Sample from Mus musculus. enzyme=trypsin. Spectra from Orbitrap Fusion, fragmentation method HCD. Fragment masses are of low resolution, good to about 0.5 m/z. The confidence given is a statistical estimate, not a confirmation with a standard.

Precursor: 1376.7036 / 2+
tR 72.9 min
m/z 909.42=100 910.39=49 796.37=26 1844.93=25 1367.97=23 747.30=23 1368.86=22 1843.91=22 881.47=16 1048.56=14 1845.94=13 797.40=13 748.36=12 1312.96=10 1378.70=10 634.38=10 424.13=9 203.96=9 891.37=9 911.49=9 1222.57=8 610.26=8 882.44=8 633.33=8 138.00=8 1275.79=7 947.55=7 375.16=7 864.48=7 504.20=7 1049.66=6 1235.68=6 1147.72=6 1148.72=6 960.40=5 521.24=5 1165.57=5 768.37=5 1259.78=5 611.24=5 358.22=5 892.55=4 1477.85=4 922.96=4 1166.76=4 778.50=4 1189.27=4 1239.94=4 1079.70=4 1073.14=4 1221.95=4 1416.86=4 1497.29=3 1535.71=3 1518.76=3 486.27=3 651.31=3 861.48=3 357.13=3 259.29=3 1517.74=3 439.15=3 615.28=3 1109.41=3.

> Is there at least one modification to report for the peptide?
No modifications to list.

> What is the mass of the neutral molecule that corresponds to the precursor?
Multiplying (m/z − 1.00728) by 2 gives a neutral mass of 2751.393 Da.

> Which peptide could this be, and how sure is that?
KFVEEYIPTQEIQVTSIHWNYK
Est. probability: 0.99

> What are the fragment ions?
424.13 y3 +NYK
610.26 y4 +W
747.30 y5 +H
947.55 y7 +SI
1048.56 y8 +T
1147.72 y9 +V
1275.79 y10 +Q
1517.74 y12 +EI
1843.91 y15 +PTQ
1312.96 y21++
375.16 b3 +KFV
504.20 b4 +E
633.33 b5 +E
796.37 b6 +Y
909.42 b7 +I
1235.68 b10 +PTQ
1477.85 b12 +EI
1222.57 b20++
357.13 b3-H2O
358.22 b3-NH3
486.27 b4-H2O
615.28 b5-H2O
891.37 b7-H2O
768.37 a6
881.47 a7
1367.97 precursor-H2O++
748.36 y5 isotope
797.40 b6 isotope
910.39 b7 isotope
1049.66 y8 isotope
1518.76 y12 isotope
1844.93 y15 isotope

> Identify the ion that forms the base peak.
At m/z 909.42 the ion is b7, which denotes the first 7 residues (KFVEEYI), charge 1+.

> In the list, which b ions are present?
b3, b4, b5, b6, b7, b10, b12 and b20.